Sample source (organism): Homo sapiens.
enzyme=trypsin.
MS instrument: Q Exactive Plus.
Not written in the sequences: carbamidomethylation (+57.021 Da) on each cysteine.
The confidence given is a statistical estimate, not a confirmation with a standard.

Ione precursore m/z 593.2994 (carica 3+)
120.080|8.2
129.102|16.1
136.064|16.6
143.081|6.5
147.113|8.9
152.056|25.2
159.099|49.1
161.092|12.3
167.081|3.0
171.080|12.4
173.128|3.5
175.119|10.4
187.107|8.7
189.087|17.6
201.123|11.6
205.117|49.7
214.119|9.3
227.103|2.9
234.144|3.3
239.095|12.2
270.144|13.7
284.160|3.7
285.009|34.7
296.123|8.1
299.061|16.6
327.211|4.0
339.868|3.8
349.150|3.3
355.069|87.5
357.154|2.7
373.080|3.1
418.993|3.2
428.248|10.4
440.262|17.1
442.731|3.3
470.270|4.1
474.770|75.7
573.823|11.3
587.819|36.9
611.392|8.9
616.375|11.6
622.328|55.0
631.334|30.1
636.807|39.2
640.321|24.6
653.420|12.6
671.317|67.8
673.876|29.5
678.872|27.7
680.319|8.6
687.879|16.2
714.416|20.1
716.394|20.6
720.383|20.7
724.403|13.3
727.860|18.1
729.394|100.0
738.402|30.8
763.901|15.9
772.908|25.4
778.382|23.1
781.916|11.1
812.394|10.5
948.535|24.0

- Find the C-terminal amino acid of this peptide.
  The residue is valine (V).

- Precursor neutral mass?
  Computed: 1776.876 Da. Method: (m/z − 1.00728) × 3.

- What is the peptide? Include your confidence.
  RLGGLRPES[Phospho]PESLTSV (confident)

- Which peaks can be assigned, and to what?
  {"b9-98^2": 474.770, "b12-18^2": 671.317, "y2": 205.117, "b11^2": 636.807, "b11-98^2": 587.819, "b14-98^2": 738.402, "b12-98^2": 631.334, "b9-98": 948.535, "b14-18^2": 778.382, "b13-18^2": 727.860, "b8^2": 440.262, "b13-98^2": 687.879, "b6": 653.420, "b15-98^2": 781.916, "y2-18": 187.107, "b12^2": 680.319, "b3": 327.211}

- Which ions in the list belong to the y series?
  y2.